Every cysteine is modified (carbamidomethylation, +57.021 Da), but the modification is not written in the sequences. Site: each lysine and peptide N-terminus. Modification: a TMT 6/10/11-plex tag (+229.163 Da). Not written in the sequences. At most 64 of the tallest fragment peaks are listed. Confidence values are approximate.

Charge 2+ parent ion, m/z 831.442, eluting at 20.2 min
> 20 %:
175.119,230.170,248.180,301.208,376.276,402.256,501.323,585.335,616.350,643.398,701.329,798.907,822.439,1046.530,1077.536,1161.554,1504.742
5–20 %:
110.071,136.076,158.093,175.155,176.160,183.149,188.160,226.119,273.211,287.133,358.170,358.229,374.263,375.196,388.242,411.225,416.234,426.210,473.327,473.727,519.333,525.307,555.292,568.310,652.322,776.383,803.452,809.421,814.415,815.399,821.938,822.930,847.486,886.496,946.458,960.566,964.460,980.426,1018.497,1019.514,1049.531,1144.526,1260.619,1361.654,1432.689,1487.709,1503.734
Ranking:
1. ATVN(+0.98)CSTIPIAER	very high, 99%
Formula: C67[13C]4H121N18[15N]O24S; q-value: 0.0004; Protein: Nucleoporin 88 (NUP88, A0A8V1AL56); Observed mass: 1660.869 Da
Labelled peaks:
1046.530  y9
230.170  intact tag
616.350  b4
175.119  y1
402.256  b2
1161.554  y10
301.208  b1
585.335  y5
501.323  b3
822.439  precursor-18(2+)
1077.536  b8
964.460  b7
473.327  a3
1361.654  y12
568.310  y5-17
273.211  a1
1260.619  y11
374.263  a2
886.496  y8
411.225  internal PIAE
946.458  b7-18
822.930  precursor-17(2+)
776.383  b5
375.196  y3
1144.526  y10-17
358.170  y3-17
287.133  y2-17
158.093  y1-17

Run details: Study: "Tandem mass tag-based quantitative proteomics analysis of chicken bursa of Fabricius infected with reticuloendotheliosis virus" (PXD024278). Sample: Gallus gallus. Conditions of this sample: strain: specific-pathogen-free chicken; material: bursa of Fabricius; fraction: 8. Digest: trypsin. Tandem mass spectra were obtained on Q Exactive Plus by means of HCD fragmentation.